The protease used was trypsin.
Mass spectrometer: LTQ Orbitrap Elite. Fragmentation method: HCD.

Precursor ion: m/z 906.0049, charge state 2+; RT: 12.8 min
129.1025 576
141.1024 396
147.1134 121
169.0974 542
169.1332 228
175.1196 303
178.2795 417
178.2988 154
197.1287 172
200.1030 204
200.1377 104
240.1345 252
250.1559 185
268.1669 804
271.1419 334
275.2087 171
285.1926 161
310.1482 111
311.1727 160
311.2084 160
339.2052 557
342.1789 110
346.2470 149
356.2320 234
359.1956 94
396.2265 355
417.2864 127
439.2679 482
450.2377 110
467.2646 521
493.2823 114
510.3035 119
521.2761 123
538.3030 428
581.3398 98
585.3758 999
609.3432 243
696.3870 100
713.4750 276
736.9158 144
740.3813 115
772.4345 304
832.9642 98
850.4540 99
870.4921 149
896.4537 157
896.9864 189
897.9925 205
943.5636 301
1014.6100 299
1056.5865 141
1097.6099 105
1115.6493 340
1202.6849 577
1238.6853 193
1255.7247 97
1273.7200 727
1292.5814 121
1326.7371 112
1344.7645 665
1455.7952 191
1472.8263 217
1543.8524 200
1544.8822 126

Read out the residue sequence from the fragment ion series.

With a charge of 2+, the precursor at m/z 906.0049 amounts to 1809.995 Da as a neutral molecule.

y ladder as read from the C-terminus, with water plus a proton (19.018) as the base:
y1 147.1134: +128.0956 = K
y2 275.2087: +128.0953 = K
y3 346.2470: +71.0383 = A
y4 417.2864: +71.0394 = A
y6 585.3758: +168.0894 = a gap that may be A + P (this step gives no order)
y7 713.4750: +128.0992 = K
y9 943.5636: +230.0886 = a gap that may be E + T (this step gives no order)
y10 1014.6100: +71.0464 = A
y11 1115.6493: +101.0393 = T
y12 1202.6849: +87.0356 = S
y13 1273.7200: +71.0351 = A
y14 1344.7645: +71.0445 = A
y15 1472.8263: +128.0618 = Q
y16 1543.8524: +71.0261 = A
Intact peptide (MH+) less the final y ion: 267.15 = a gap that this step does not resolve

Reading the b ions from the N-terminus, with a proton (1.007) as the start:
b2 169.0974: +168.0901 = a gap that may be A + P (this step gives no order)
b3 268.1669: +99.0695 = V
b4 339.2052: +71.0383 = A
b5 467.2646: +128.0594 = Q
b6 538.3030: +71.0384 = A
b7 609.3432: +71.0402 = A

Reading, N- to C-terminus: [gap 168.0901]VAQAASTA[gap 230.0886]K[gap 168.0894]AAKK (unresolved stretches are given as masses).

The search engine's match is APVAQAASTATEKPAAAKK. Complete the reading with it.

168.0901 = AP (calculated 168.090)
230.0886 = TE (calculated 230.090)
168.0894 = PA (calculated 168.090)
Calculated mass 1809.995 Da; observed 1809.995 Da.

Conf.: 0.99
Explained peaks: {"129.1025": "y1-H2O", "141.1024": "a2", "147.1134": "y1", "169.0974": "b2", "169.1332": "int. PV-CO", "197.1287": "int. PV", "200.1030": "int. AQ", "240.1345": "int. PAA", "250.1559": "b3-H2O", "268.1669": "b3", "271.1419": "int. AQA", "275.2087": "y2", "311.1727": "int. PAAA", "311.2084": "a4", "339.2052": "b4", "342.1789": "int. AQAA", "346.2470": "y3", "359.1956": "int. TEK", "396.2265": "int. PVAQ", "417.2864": "y4", "439.2679": "a5", "450.2377": "b5-NH3", "467.2646": "b5", "510.3035": "a6", "521.2761": "b6-NH3", "538.3030": "b6", "585.3758": "y6", "609.3432": "b7", "713.4750": "y7", "736.9158": "y15 2+", "772.4345": "y16 2+", "832.9642": "b18 2+", "850.4540": "b10-H2O", "870.4921": "y18 2+", "943.5636": "y9", "1014.6100": "y10", "1115.6493": "y11", "1202.6849": "y12", "1255.7247": "y13-H2O", "1273.7200": "y13", "1326.7371": "y14-H2O", "1344.7645": "y14", "1455.7952": "y15-NH3", "1472.8263": "y15", "1543.8524": "y16"}